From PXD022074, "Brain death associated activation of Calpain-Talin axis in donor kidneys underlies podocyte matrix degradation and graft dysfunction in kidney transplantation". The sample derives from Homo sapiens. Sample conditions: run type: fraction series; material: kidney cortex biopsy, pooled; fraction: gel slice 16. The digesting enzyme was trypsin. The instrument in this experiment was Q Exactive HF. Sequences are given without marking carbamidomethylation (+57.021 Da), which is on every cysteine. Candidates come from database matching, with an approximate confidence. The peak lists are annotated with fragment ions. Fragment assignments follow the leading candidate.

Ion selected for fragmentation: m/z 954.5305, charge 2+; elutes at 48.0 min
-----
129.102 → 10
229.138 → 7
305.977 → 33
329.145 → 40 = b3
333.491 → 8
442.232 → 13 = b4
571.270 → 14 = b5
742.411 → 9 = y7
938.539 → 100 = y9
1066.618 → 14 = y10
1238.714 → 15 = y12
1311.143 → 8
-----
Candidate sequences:
1. DVNLEVTAKPVPLNSGVR: fairly confident
Theoretical neutral mass: 1907.0476 Da | Mass error: -0.6 ppm | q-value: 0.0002 | From protein: N-myc-interactor (NMI, Q13287) | Residues: 130-147